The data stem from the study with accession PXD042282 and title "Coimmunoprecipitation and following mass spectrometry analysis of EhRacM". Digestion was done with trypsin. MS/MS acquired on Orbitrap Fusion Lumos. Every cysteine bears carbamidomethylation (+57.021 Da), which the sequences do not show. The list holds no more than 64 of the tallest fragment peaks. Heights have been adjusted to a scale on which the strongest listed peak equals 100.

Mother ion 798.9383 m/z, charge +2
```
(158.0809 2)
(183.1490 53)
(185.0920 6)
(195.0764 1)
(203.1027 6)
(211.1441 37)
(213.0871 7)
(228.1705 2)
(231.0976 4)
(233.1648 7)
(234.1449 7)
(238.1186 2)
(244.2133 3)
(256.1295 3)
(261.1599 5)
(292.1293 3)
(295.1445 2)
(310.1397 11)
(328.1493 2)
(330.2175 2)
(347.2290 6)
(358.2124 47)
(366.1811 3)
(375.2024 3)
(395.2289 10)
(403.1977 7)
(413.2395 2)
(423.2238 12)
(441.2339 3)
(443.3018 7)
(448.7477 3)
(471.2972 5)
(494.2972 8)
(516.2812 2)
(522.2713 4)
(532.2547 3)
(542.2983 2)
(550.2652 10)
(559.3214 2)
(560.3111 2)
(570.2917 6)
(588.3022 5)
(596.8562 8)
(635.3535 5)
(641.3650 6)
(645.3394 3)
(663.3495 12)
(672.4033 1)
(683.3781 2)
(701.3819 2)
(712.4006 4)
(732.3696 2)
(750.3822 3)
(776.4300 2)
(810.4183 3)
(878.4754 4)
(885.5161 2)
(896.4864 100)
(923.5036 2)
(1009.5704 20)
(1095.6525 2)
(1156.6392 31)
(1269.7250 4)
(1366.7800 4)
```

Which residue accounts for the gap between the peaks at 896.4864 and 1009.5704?
A difference of 113.0840 is observed; it matches leucine or isoleucine (L/I), residue mass 113.0841.

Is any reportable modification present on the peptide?
No, none.

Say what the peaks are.
234.14 [y2 +SK]; 347.23 [y3 +L]; 494.30 [y4 +F]; 641.37 [y5 +F]; 712.40 [y6 +A]; 896.49 [y8 +PS]; 448.75 [y8 2+]; 1009.57 [y9 +I]; 1156.64 [y10 +F]; 1269.73 [y11 +I]; 1366.78 [y12 +P]; 231.10 [b2 +ET]; 328.15 [b3 +P]; 441.23 [b4 +I]; 588.30 [b5 +F]; 701.38 [b6 +I]; 878.48 [y8-H2O]; 213.09 [b2-H2O]; 310.14 [b3-H2O]; 423.22 [b4-H2O]; 570.29 [b5-H2O]; 683.38 [b6-H2O]; 203.10 [a2]; 413.24 [a4]; 560.31 [a5]; 183.15 [PI-CO internal]; 185.09 [PS internal]; 211.14 [PI internal]; 233.16 [IF-CO internal]; 238.12 [PSA-H2O internal]; 256.13 [PSA internal]; 261.16 [IF internal]; 295.14 [FF internal]; 358.21 [PIF internal]; 366.18 [AFF internal]; 403.20 [PSAF internal]; 471.30 [PIFI internal]; 550.27 [PSAFF internal]; 663.35 [PSAFFL internal]

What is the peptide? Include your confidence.
ETPIFIPSAFFLSK, probability 99%

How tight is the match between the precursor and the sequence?
Using the theoretical m/z of 798.9372, one obtains an error of +1.3 ppm.

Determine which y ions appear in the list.
y2, y3, y4, y5, y6, y8, y9, y10, y11 and y12.

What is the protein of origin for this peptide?
Uncharacterized protein (EHI_164800, C4M1X3), residues 853 to 866.

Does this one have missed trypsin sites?
Missed cleavages: none.